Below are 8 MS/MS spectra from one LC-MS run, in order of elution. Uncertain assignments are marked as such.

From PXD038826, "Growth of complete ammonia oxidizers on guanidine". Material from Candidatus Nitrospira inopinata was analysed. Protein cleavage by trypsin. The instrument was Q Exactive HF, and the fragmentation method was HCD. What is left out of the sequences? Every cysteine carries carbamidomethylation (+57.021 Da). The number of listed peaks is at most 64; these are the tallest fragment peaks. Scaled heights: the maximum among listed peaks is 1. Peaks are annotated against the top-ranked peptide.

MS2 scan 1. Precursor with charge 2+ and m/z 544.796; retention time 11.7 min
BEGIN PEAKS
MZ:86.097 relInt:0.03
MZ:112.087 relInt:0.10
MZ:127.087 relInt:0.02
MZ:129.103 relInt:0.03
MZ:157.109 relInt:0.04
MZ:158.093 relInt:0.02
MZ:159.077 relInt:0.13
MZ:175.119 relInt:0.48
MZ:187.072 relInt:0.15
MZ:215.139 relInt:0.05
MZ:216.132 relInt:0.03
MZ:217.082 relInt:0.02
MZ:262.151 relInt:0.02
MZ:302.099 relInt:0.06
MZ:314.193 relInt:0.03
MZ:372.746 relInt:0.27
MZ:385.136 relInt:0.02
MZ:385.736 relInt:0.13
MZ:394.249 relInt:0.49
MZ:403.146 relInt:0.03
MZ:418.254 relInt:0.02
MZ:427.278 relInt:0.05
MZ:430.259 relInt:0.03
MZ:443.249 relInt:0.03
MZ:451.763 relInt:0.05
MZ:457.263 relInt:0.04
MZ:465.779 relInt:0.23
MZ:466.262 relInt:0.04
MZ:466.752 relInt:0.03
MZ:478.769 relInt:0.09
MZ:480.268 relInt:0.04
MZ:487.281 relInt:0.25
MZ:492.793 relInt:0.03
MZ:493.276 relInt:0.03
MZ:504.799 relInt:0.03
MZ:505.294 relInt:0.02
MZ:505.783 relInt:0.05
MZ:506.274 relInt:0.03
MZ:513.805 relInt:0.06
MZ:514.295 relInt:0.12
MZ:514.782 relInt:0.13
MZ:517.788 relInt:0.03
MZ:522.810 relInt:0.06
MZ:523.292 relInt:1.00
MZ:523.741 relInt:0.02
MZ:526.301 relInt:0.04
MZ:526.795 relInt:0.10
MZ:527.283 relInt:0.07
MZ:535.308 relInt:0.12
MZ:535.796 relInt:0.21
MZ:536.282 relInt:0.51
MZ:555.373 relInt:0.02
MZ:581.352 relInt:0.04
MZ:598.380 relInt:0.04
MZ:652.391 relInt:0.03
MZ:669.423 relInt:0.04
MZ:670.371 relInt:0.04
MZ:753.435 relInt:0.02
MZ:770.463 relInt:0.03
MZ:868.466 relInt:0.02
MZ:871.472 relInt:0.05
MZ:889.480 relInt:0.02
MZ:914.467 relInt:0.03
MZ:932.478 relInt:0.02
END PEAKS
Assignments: [(175.119, "y1"), (394.249, "y6++"), (451.763, "y7++"), (487.281, "y8++"), (187.072, "b2"), (302.099, "b3"), (403.146, "b4"), (914.467, "b8"), (157.109, "y1-H2O"), (158.093, "y1-NH3"), (314.193, "y2-NH3"), (427.278, "y3-NH3"), (598.380, "y4-NH3"), (669.423, "y5-NH3"), (770.463, "y6-NH3"), (385.736, "y6-NH3++"), (443.249, "y7-NH3++"), (478.769, "y8-NH3++"), (385.136, "b4-H2O"), (159.077, "a2"), (536.282, "parent-NH3++"), (217.082, "int. DT"), (86.097, "imm(L/I)"), (112.087, "imm(R-NH3)")]
Suggested sequence: DADTAK(+43.01)LRR (85%); something else (15%)
Theoretical neutral mass: 1087.5734 Da; Cleavages seen: 5 of 8; Measured neutral mass: 1087.577 Da

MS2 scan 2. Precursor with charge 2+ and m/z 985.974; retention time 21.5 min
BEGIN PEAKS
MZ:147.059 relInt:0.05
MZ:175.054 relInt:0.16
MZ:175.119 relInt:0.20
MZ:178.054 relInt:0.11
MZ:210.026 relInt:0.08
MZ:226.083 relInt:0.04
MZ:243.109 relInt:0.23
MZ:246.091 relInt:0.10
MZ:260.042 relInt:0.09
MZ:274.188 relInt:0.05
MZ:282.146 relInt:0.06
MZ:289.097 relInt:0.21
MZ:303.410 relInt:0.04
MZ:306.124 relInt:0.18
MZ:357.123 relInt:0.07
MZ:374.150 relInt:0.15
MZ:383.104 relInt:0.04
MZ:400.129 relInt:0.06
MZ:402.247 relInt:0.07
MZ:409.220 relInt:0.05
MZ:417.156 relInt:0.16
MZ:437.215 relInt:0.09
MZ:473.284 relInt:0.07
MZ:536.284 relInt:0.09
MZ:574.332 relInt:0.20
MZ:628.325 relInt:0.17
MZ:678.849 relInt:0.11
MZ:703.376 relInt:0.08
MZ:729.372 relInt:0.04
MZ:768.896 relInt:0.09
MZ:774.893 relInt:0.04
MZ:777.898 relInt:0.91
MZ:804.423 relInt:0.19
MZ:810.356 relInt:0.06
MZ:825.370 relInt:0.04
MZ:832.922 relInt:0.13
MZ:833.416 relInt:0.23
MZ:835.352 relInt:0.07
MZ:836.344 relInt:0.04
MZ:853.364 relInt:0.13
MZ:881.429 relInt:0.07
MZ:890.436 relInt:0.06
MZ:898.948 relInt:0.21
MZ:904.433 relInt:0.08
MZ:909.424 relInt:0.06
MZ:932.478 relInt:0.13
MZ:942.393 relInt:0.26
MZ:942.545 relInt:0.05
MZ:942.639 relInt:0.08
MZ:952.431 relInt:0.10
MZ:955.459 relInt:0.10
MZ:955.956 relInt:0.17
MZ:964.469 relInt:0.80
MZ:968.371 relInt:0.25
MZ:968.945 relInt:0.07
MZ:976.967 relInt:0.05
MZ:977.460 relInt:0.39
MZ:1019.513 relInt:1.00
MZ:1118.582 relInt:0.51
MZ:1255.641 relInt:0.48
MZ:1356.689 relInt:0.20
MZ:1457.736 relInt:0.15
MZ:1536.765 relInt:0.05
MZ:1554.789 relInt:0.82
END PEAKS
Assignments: [(175.119, "y1"), (274.188, "y2"), (402.247, "y3"), (473.284, "y4"), (574.332, "y5"), (703.376, "y6"), (804.423, "y7"), (932.478, "y8"), (1019.513, "y9"), (1118.582, "y10"), (1255.641, "y11"), (628.325, "y11++"), (1356.689, "y12"), (678.849, "y12++"), (1457.736, "y13"), (729.372, "y13++"), (1554.789, "y14"), (777.898, "y14++"), (898.948, "y16++"), (175.054, "b1"), (289.097, "b2"), (417.156, "b3"), (853.364, "b7"), (952.431, "b8"), (768.896, "y14-H2O++"), (832.922, "y15-H2O++"), (833.416, "y15-NH3++"), (890.436, "y16-NH3++"), (400.129, "b3-NH3"), (835.352, "b7-H2O"), (836.344, "b7-NH3"), (147.059, "a1"), (825.370, "a7"), (976.967, "parent-H2O++"), (977.460, "parent-NH3++"), (243.109, "int. NQ"), (437.215, "int. PTTH"), (536.284, "int. PTTHV")]
Suggested sequence: (+43.01)-MNQPTTHVSQTETAQVR (90%)
Theoretical neutral mass: 1969.9276 Da; Cleavages seen: 16 of 16; Measured neutral mass: 1969.933 Da

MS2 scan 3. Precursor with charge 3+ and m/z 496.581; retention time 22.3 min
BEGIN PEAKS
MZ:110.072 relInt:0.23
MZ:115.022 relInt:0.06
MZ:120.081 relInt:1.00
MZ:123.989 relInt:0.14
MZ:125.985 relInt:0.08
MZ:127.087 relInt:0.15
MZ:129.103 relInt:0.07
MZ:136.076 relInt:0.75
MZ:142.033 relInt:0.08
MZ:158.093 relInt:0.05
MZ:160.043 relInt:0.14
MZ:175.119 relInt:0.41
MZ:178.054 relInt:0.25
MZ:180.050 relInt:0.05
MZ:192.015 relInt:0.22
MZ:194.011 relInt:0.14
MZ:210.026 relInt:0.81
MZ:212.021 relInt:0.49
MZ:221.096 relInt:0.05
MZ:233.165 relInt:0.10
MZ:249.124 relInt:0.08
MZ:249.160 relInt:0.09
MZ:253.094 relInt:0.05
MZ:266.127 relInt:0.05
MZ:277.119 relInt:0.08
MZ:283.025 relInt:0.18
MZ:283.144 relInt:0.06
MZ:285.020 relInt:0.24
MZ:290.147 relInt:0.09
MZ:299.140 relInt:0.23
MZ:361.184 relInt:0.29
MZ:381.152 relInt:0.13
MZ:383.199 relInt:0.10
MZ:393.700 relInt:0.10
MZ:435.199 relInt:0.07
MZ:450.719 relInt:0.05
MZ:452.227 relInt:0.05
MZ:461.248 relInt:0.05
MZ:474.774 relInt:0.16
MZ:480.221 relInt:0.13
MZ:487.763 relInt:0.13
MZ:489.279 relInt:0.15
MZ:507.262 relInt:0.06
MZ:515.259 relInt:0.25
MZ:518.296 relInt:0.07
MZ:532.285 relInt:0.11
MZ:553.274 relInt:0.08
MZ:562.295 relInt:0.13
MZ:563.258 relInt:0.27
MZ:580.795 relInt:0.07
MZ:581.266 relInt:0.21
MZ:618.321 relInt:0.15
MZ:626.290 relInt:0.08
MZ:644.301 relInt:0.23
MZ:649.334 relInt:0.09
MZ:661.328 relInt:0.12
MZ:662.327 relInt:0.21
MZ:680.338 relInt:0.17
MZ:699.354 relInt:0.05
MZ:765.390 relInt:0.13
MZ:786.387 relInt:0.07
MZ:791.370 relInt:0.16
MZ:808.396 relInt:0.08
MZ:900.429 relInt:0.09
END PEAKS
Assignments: [(175.119, "y1"), (290.147, "y2"), (361.184, "y3"), (532.285, "y4"), (661.328, "y5"), (808.396, "y6"), (266.127, "b3"), (381.152, "b4"), (480.221, "b5"), (581.266, "b6"), (680.338, "b7"), (158.093, "y1-NH3"), (515.259, "y4-NH3"), (644.301, "y5-NH3"), (791.370, "y6-NH3"), (563.258, "b6-H2O"), (662.327, "b7-H2O"), (452.227, "a5"), (553.274, "a6"), (110.072, "imm(H)"), (120.081, "imm(F)")]
Suggested sequence: AGHDVTVFEK(+43.01)ADR (90%)
Theoretical neutral mass: 1486.7165 Da; Cleavages seen: 10 of 12; Measured neutral mass: 1486.721 Da

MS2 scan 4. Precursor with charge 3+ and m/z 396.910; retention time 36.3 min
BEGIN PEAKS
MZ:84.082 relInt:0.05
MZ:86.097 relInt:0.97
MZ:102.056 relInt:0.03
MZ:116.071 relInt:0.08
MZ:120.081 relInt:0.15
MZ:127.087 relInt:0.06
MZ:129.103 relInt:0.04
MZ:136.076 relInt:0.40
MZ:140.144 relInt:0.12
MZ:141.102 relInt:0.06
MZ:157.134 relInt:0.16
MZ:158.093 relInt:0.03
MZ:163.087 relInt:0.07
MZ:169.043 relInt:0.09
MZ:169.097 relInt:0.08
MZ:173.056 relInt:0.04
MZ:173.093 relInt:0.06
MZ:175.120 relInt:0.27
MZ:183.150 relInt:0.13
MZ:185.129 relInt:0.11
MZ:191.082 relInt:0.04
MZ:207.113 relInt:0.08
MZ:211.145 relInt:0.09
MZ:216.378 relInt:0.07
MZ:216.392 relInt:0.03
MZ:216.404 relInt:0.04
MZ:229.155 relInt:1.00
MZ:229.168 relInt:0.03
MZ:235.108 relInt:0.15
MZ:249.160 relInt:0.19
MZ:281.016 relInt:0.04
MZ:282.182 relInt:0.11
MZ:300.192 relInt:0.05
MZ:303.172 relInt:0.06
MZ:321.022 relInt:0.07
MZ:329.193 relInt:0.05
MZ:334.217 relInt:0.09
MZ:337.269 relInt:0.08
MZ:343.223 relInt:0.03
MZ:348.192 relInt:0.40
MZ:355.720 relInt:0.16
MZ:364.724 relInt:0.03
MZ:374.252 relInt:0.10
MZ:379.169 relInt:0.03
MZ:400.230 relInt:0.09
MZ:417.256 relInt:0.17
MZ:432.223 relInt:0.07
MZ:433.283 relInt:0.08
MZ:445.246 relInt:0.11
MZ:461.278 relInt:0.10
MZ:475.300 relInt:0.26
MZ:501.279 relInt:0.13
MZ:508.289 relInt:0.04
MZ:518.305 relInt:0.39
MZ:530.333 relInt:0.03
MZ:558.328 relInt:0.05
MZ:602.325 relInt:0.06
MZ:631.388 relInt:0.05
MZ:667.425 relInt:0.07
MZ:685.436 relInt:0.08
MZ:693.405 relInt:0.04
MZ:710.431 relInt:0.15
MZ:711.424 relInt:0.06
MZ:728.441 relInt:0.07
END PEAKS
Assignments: [(175.120, "y1"), (417.256, "y3"), (518.305, "y4"), (631.388, "y5"), (728.441, "y6"), (364.724, "y6++"), (185.129, "b2"), (348.192, "b3"), (461.278, "b4"), (558.328, "b5"), (158.093, "y1-NH3"), (329.193, "y2-NH3"), (400.230, "y3-NH3"), (501.279, "y4-NH3"), (710.431, "y6-H2O"), (711.424, "y6-NH3"), (355.720, "y6-H2O++"), (157.134, "a2"), (433.283, "a4"), (530.333, "a5"), (173.093, "int. TA"), (183.150, "int. IP-CO"), (207.113, "int. AY-CO"), (211.145, "int. IP"), (235.108, "int. AY"), (445.246, "int. AYIP"), (86.097, "imm(L/I)"), (136.076, "imm(Y)")]
Suggested sequence: LAYIPLTAK(+43.01)R (90%)
Theoretical neutral mass: 1187.7026 Da; Cleavages seen: 7 of 9; Measured neutral mass: 1187.708 Da

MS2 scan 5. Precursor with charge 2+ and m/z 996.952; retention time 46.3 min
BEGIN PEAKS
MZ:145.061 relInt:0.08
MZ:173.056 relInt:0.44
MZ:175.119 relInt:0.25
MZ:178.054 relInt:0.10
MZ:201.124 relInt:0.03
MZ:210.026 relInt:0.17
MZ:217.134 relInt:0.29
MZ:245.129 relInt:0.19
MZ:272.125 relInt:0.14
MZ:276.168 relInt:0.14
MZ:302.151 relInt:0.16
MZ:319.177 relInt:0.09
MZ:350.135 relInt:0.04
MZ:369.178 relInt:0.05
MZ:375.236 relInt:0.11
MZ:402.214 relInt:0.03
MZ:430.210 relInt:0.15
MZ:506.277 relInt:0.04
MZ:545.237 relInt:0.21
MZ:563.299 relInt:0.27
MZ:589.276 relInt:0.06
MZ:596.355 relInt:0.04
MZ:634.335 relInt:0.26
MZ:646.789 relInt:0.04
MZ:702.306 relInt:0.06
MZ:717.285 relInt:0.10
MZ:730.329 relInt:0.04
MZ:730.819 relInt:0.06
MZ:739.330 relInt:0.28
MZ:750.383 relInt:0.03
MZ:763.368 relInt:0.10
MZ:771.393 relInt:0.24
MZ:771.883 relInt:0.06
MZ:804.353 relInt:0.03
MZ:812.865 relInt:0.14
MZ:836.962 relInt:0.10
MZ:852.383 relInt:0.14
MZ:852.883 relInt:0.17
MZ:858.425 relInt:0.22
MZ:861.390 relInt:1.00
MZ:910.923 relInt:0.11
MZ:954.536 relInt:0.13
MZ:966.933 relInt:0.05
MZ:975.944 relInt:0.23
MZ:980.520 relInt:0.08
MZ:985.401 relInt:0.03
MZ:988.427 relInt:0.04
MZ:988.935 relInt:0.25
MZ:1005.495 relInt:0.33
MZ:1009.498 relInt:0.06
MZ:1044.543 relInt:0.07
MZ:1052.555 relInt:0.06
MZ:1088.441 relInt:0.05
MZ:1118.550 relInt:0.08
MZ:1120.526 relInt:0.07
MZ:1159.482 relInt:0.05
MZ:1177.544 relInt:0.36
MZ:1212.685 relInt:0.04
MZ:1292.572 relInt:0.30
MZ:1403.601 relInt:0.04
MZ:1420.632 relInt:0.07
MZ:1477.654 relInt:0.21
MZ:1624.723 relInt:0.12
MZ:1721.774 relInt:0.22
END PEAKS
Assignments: [(175.119, "y1"), (276.168, "y2"), (375.236, "y3"), (506.277, "y4"), (563.299, "y5"), (634.335, "y6"), (771.393, "y7"), (858.425, "y8"), (1005.495, "y9"), (1120.526, "y10"), (1177.544, "y11"), (589.276, "y11++"), (1292.572, "y12"), (646.789, "y12++"), (1420.632, "y13"), (1477.654, "y14"), (739.330, "y14++"), (1624.723, "y15"), (812.865, "y15++"), (1721.774, "y16"), (861.390, "y16++"), (910.923, "y17++"), (173.056, "b1"), (272.125, "b2"), (369.178, "b3"), (1403.601, "y13-NH3"), (702.306, "y13-NH3++"), (730.329, "y14-H2O++"), (730.819, "y14-NH3++"), (804.353, "y15-NH3++"), (852.383, "y16-H2O++"), (852.883, "y16-NH3++"), (145.061, "a1"), (988.427, "parent-NH3++"), (201.124, "int. VT"), (217.134, "int. PF-CO"), (245.129, "int. PF"), (302.151, "int. PFG"), (350.135, "int. DFS"), (430.210, "int. PFGQ"), (545.237, "int. PFGQD")]
Suggested sequence: (+43.01)-EVPFGQDGDFSHAGMVTR (90%)
Theoretical neutral mass: 1991.8796 Da; Cleavages seen: 17 of 17; Measured neutral mass: 1991.889 Da

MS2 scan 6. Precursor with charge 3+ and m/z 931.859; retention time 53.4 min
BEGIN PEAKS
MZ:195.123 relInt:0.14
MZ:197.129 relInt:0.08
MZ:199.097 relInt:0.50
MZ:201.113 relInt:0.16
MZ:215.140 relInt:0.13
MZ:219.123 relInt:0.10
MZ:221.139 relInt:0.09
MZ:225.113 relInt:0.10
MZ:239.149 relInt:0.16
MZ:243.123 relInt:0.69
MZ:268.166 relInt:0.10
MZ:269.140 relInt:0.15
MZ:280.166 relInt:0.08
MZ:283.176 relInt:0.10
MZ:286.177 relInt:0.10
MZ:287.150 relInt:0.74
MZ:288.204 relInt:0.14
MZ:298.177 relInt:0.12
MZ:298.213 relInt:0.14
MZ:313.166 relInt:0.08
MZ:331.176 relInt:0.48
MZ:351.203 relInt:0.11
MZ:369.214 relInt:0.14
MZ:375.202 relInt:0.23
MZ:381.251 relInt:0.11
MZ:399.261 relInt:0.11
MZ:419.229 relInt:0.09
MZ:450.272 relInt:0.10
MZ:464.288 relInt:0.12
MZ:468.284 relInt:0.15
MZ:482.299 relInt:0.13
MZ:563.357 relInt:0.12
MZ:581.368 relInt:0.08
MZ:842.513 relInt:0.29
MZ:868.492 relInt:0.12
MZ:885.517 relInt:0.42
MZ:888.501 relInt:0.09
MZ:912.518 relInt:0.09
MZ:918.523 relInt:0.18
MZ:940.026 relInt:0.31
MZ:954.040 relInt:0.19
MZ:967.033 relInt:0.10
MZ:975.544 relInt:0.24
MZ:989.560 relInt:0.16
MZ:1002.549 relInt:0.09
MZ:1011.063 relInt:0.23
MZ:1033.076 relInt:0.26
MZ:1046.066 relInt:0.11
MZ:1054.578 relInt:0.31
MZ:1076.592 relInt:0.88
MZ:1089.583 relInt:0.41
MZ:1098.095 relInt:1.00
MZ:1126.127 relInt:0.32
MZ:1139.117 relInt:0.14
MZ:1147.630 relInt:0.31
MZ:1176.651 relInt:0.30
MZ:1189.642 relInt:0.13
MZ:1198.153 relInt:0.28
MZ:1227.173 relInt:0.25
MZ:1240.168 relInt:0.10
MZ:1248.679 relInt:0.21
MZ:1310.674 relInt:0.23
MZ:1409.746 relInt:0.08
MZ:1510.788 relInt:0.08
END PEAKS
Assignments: [(288.204, "y2"), (885.517, "y7"), (940.026, "y16++"), (975.544, "y17++"), (1011.063, "y18++"), (1054.578, "y19++"), (1098.095, "y20++"), (1147.630, "y21++"), (1198.153, "y22++"), (1248.679, "y23++"), (298.213, "b3"), (399.261, "b4"), (868.492, "y7-NH3"), (967.033, "y17-NH3++"), (1002.549, "y18-NH3++"), (1046.066, "y19-NH3++"), (1089.583, "y20-NH3++"), (1139.117, "y21-NH3++"), (1189.642, "y22-NH3++"), (1240.168, "y23-NH3++"), (381.251, "b4-H2O"), (482.299, "b5-H2O"), (581.368, "b6-H2O"), (888.501, "b18-H2O++"), (268.166, "int. APV"), (280.166, "int. PLS-H2O"), (286.177, "int. ALT"), (298.177, "int. PLS")]
Suggested sequence: LALTTVSSAAPVVELGRQDPLSK(+43.01)ELR (35%); something else (65%)
Measured neutral mass: 2792.555 Da

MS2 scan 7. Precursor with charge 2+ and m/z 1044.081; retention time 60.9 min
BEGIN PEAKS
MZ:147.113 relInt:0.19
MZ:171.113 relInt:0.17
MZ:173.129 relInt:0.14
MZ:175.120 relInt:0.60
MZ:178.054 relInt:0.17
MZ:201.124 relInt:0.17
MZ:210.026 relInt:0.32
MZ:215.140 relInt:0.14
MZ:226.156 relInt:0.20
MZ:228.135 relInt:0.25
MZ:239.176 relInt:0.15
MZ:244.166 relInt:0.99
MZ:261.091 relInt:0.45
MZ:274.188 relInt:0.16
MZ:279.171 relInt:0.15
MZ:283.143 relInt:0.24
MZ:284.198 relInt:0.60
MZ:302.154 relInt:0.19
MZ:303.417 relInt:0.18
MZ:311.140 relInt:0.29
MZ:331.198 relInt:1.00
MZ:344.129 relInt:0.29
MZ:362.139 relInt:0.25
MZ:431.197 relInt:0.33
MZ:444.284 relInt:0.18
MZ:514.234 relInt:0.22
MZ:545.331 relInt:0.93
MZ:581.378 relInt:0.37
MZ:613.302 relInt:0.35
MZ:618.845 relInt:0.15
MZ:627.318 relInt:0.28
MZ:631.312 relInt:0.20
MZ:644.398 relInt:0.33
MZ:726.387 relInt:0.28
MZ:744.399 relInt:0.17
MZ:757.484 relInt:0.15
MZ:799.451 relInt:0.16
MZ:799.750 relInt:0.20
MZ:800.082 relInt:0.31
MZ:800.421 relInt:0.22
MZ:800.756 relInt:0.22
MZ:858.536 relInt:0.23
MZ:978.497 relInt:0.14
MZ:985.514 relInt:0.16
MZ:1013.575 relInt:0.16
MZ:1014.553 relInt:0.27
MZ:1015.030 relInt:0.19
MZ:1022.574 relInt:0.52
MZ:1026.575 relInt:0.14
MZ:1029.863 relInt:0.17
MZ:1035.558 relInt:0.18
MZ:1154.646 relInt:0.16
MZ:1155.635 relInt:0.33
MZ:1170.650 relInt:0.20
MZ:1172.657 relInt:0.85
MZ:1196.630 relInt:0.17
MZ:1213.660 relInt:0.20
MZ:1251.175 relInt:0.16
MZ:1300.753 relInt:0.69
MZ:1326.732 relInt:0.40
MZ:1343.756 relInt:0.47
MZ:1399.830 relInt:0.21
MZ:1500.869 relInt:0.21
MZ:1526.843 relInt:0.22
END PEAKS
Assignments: [(147.113, "y1"), (244.166, "y2"), (331.198, "y3"), (444.284, "y4"), (545.331, "y5"), (644.398, "y6"), (757.484, "y7"), (858.536, "y8"), (1172.657, "y11"), (1343.756, "y12"), (171.113, "b2"), (284.198, "b3"), (744.399, "b7"), (226.156, "y2-H2O"), (1154.646, "y11-H2O"), (1155.635, "y11-NH3"), (1326.732, "y12-NH3"), (1526.843, "y14-NH3"), (627.318, "b6-H2O"), (726.387, "b7-H2O"), (1035.558, "parent-NH3++"), (173.129, "int. TV-CO"), (201.124, "int. TV"), (215.140, "int. TL"), (261.091, "int. ME"), (302.154, "int. GIM"), (344.129, "int. MET-H2O"), (362.139, "int. MET"), (431.197, "int. GIME")]
Suggested sequence: IGIMETVK(+43.01)QGETLVTLSPK (90%)
Theoretical neutral mass: 2086.1344 Da; Cleavages seen: 12 of 18; Measured neutral mass: 2086.147 Da

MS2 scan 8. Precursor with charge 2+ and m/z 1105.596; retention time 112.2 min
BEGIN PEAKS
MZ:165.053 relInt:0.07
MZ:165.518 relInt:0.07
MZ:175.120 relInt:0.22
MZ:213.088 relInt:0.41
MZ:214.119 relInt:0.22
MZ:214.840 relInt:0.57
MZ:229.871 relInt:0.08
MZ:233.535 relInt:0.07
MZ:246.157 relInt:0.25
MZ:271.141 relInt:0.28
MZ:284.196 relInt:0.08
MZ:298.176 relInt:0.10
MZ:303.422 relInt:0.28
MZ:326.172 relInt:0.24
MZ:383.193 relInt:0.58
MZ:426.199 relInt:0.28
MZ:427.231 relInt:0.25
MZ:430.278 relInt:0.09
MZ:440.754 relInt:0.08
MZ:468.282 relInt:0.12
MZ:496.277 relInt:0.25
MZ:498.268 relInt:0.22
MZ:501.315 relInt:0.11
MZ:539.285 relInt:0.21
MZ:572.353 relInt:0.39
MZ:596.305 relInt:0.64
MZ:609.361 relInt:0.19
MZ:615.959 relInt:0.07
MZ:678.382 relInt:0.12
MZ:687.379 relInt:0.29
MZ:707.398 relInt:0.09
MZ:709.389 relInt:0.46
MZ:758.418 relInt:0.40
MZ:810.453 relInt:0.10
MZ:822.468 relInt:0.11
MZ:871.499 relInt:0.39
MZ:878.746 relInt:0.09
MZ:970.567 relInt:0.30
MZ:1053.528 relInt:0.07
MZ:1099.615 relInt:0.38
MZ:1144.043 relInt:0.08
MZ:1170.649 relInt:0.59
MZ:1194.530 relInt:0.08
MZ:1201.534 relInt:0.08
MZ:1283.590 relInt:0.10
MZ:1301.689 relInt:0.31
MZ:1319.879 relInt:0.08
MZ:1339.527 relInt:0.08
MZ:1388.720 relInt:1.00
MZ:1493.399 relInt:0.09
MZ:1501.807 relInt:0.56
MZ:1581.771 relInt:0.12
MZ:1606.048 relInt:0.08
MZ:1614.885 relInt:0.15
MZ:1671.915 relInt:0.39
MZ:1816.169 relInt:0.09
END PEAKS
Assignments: [(175.120, "y1"), (246.157, "y2"), (430.278, "y4"), (501.315, "y5"), (572.353, "y6"), (687.379, "y7"), (758.418, "y8"), (871.499, "y9"), (970.567, "y10"), (1099.615, "y11"), (1170.649, "y12"), (1301.689, "y13"), (1388.720, "y14"), (1501.807, "y15"), (1614.885, "y16"), (1671.915, "y17"), (214.119, "b2"), (426.199, "b4"), (539.285, "b5"), (596.305, "b6"), (709.389, "b7"), (822.468, "b8"), (213.088, "int. PD"), (284.196, "int. LGL"), (326.172, "int. LPD"), (383.193, "int. PDLG"), (496.277, "int. PDLGL"), (609.361, "int. PDLGLL")]
Suggested sequence: (+43.01)-GLPDLGLLSMAEVLADAAAIAR (85%); something else (15%)
Theoretical neutral mass: 2209.1777 Da; Cleavages seen: 18 of 21; Measured neutral mass: 2209.177 Da